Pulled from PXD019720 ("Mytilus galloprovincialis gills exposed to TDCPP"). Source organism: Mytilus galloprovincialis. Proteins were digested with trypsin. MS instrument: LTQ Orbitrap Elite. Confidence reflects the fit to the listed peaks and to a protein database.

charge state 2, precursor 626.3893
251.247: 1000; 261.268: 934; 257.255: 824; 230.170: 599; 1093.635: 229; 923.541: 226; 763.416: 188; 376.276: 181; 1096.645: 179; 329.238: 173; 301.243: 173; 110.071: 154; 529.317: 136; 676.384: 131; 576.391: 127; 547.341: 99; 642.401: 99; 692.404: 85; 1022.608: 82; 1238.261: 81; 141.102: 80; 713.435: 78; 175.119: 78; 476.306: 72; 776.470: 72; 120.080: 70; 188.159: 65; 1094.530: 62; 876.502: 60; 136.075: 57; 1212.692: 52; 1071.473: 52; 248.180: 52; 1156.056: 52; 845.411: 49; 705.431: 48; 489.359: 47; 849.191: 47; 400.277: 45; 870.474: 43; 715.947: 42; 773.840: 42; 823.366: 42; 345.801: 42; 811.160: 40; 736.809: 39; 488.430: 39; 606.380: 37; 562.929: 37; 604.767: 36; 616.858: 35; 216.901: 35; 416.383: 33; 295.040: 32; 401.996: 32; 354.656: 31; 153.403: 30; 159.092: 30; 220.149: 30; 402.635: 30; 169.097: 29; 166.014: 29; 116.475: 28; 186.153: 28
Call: [+229.1629]-VFAESIK[+229.1629] (0.99)
Monoisotopic mass: 1250.7640 Da; Explained intensity: 29%; Measured neutral mass: 1250.764 Da; Residues whose order the peaks leave open: none
Assigned peaks:
| m/z | ion |
|---|---|
| 230.170 | cleaved tag |
| 923.541 | y6 |
| 763.416 | b5 |
| 376.276 | y1 |
| 329.238 | b1 |
| 301.243 | a1 |
| 676.384 | b4 |
| 576.391 | y3 |
| 547.341 | b3 |
| 476.306 | b2 |
| 776.470 | y5 |
| 120.080 | imm(F) |
| 876.502 | b6 |
| 705.431 | y4 |
| 489.359 | y2 |